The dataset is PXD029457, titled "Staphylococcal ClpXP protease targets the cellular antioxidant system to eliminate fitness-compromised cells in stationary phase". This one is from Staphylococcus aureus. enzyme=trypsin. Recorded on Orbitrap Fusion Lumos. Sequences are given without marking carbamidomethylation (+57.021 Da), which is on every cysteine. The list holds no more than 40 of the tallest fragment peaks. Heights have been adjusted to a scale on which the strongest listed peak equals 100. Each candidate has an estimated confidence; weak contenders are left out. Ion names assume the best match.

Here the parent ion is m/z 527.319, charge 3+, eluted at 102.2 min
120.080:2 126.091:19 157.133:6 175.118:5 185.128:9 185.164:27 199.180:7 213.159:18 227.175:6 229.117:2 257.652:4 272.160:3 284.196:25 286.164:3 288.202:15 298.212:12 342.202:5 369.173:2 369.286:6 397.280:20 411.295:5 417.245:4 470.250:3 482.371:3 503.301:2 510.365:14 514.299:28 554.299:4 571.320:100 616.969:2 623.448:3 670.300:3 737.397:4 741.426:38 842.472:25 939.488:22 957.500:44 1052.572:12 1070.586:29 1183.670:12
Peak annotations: y5 = 571.320 | y8 = 957.500 | y6 = 741.426 | y9 = 1070.586 | y4 = 514.299 | a2 = 185.164 | y7 = 842.472 | b3 = 284.196 | y8-H2O = 939.488 | b4 = 397.280 | imm K(ac)-NH3 = 126.091 | b2 = 213.159 | y2 = 288.202 | b5 = 510.365 | y10 = 1183.670 | y9-H2O = 1052.572 | internal-AIL = 298.212 | internal-AI = 185.128 | internal-IL-CO = 199.180 | internal-IL = 227.175 | a4 = 369.286 | internal-AI-CO = 157.133 | y1 = 175.118 | internal-LLD = 342.202 | internal-AILL = 411.295 | y3 = 417.245 | y4^2 = 257.652 | y5-NH3 = 554.299 | y5^2 = 286.164 | b6 = 623.448 | a5 = 482.371 | y8-H2O^2 = 470.250 | internal-TK(+42.01) = 272.160 | internal-LD = 229.117
Hits:
- IVAILLDTK(+42.01)GPEIR | fairly confident, 90%
Modifications: acetylation on K9 | Theoretical neutral mass: 1578.9345 Da | Source protein: Pyruvate kinase (pyk, Q99TG5) | Taxon: Staphylococcus aureus | Observed mass: 1578.935 Da | Residues the ladder does not order: I1-V2